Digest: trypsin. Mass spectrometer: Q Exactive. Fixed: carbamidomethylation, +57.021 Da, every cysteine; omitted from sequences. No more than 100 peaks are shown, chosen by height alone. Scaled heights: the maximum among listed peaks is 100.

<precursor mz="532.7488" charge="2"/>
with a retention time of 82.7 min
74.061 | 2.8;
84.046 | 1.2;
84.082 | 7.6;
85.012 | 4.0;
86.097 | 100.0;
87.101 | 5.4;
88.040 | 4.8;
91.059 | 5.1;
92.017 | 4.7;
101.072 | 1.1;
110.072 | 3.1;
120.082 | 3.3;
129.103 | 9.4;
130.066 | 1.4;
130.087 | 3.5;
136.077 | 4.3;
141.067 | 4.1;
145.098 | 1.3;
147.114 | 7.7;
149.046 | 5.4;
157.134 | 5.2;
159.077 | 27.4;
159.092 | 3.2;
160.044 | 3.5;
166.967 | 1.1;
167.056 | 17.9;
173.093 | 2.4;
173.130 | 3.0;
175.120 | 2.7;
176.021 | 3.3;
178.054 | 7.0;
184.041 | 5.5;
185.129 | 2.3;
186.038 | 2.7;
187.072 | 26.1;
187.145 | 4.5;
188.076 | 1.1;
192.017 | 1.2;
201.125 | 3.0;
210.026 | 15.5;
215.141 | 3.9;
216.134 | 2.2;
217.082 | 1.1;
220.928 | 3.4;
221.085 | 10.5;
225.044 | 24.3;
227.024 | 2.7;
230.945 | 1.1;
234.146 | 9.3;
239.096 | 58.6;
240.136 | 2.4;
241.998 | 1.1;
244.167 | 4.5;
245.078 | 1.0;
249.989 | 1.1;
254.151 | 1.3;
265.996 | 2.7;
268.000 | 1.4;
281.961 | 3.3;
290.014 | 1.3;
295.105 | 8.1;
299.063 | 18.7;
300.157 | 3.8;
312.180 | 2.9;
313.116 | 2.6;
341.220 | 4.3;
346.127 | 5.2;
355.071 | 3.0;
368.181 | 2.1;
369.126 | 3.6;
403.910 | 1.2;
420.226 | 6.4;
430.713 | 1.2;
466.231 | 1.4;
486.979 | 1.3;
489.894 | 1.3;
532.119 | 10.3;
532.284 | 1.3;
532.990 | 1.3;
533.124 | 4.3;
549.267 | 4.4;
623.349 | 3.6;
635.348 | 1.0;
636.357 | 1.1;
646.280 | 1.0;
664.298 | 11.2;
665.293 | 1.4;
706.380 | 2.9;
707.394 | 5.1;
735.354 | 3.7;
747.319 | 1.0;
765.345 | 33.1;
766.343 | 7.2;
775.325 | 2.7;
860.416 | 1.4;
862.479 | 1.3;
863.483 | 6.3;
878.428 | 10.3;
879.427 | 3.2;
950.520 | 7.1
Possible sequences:
1) DALTDEWSK [99%]
Modifications: none | Explained intensity: 49% | Bonds covered: 7 of 8 | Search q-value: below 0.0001 | Neutral mass: 1063.483 Da
Labelled peaks: 147.114 [y1+ +K], 234.146 [y2+ +S], 420.226 [y3+ +W], 549.267 [y4+ +E], 664.298 [y5+ +D], 765.345 [y6+ +T], 878.428 [y7+ +L], 187.072 [b2+ +DA], 300.157 [b3+ +L], 129.103 [y1-H2O+], 130.087 [y1-NH3+], 216.134 [y2-H2O+], 646.280 [y5-H2O+], 860.416 [y7-H2O+], 430.713 [y7-H2O++], 466.231 [y8-H2O++], 88.040 [a1+], 159.077 [a2+], 157.134 [internal AL-CO], 185.129 [internal AL], 187.145 [internal LT-CO], 215.141 [internal LT], 217.082 [internal TD], 245.078 [internal DE], 346.127 [internal TDE], 74.061 [imm T], 84.046 [imm E-H2O], 84.082 [imm K-NH3], 86.097 [imm L/I], 159.092 [imm W], 87.101 [imm L/I 13C], 188.076 [b2+ 13C], 766.343 [y6+ 13C], 879.427 [y7+ 13C]